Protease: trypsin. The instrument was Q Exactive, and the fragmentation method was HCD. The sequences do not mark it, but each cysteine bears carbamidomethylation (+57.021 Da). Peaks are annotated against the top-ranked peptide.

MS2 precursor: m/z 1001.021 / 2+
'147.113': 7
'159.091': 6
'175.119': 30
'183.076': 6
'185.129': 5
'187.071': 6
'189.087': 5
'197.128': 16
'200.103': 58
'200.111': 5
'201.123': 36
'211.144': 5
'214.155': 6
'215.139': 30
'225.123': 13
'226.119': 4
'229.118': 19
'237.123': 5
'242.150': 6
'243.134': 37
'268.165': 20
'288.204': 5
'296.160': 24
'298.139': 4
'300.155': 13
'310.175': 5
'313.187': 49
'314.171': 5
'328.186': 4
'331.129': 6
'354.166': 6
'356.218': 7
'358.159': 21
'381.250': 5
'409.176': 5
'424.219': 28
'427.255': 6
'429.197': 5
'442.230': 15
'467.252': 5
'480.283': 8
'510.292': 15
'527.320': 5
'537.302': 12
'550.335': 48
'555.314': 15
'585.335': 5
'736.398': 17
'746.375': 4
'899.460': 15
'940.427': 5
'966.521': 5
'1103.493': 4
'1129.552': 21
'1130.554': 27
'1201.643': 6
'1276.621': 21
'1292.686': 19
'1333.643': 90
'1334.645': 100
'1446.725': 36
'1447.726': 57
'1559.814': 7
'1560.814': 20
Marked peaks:
175.119	y1
185.129	internal-LA
187.071	internal-AD
200.103	internal-AQ
214.155	internal-QL-CO
215.139	a2
225.123	b2-H2O
242.150	internal-QL
243.134	b2
288.204	y2
296.160	b3-H2O
313.187	internal-LAQ
314.171	b3
424.219	b4-H2O
442.230	b4
527.320	a5
537.302	b5-H2O
550.335	y4
555.314	b5
736.398	y6
899.460	y7
1129.552	y9
1130.554	y9 isotope
1276.621	y10
1333.643	y11
1334.645	y11 isotope
1446.725	y12
1447.726	y12 isotope
1559.814	y13
Candidate: ELAQLLGFETYADYVLR (confidence 0.99)
PTMs: none | Elemental formula: C93H141N21O28 | Intensity explained: 71% | Observed mass: 2000.027 Da | Order not shown by the fragments: E1-L2, E9-T10, A12-D13, Y14-V15